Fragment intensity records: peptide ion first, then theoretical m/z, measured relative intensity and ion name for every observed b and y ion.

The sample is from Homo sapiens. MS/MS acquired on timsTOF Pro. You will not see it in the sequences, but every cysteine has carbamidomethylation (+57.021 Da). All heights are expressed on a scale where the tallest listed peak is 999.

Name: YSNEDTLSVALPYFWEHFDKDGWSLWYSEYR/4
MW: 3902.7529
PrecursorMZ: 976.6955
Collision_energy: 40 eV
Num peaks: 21
365.146 616 b(3)
467.225 335 y(3)
494.188 640 b(4)
554.257 610 y(4)
609.215 425 b(5)
710.263 383 b(6)
717.320 515 y(5)
823.347 796 b(7)
903.400 999 y(6)
910.379 700 b(8)
1009.447 287 b(9)
1016.484 323 y(7)
1080.484 287 b(10)
1100.505 532 b(18)++
1103.516 479 y(8)
1226.045 808 y(18)++
1307.577 461 y(19)++
1346.616 150 y(10)
1356.103 437 y(20)++
1412.645 664 y(21)++
1453.685 532 b(13)

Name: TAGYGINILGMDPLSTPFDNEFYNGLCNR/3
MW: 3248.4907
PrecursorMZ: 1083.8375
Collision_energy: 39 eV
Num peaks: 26
289.162 309 y(2)
449.193 978 y(3)
522.240 532 y(8)++
563.282 219 b(6)
619.298 347 y(5)
643.783 561 y(10)++
677.325 339 b(7)
701.296 317 y(11)++
733.341 480 y(6)
790.409 210 b(8)
823.357 587 y(13)++
873.881 420 y(14)++
896.404 236 y(7)
903.493 236 b(9)
917.397 317 y(15)++
973.939 592 y(16)++
1022.465 347 y(17)++
1043.473 279 y(8)
1091.555 236 b(11)
1172.515 193 y(9)
1174.010 416 y(20)++
1206.582 999 b(12)
1230.552 382 y(21)++
1286.558 270 y(10)
1344.115 360 y(23)++
1401.585 137 y(11)

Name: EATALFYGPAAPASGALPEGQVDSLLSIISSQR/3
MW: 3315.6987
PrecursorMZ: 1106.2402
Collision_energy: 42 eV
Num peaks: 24
373.172 657 b(4)
390.210 657 y(3)
477.242 629 y(4)
486.256 992 b(5)
590.326 608 y(5)
633.324 412 b(6)
703.410 133 y(6)
790.442 999 y(7)
796.388 230 b(7)
853.409 335 b(8)
864.960 685 y(16)++
903.526 594 y(8)
985.531 573 y(19)++
1021.499 384 b(10)
1092.536 363 b(11)
1103.642 566 y(10)
1113.092 196 y(22)++
1148.611 852 y(23)++
1218.669 405 y(11)
1232.656 776 y(25)++
1261.167 384 y(26)++
1342.698 573 y(27)++
1475.717 552 b(16)
1588.801 433 b(17)

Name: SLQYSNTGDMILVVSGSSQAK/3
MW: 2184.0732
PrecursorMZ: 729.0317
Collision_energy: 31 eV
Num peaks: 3
794.368 747 b(7)
928.957 999 y(18)++
992.986 767 y(19)++

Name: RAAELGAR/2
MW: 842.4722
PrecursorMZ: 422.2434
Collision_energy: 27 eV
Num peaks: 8
416.262 87 y(4)
428.225 422 b(4)
541.309 281 b(5)
545.304 402 y(5)
598.331 402 b(6)
616.341 271 y(6)
669.368 437 b(7)
687.378 999 y(7)

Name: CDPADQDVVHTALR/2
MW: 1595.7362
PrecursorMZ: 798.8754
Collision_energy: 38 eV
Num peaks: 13
276.065 999 b(2)
444.155 68 b(4)
460.288 628 y(4)
687.240 545 b(6)
696.415 431 y(6)
802.267 643 b(7)
910.510 696 y(8)
1000.404 220 b(9)
1038.569 696 y(9)
1137.463 288 b(10)
1153.596 325 y(10)
1224.633 643 y(11)
1321.686 409 y(12)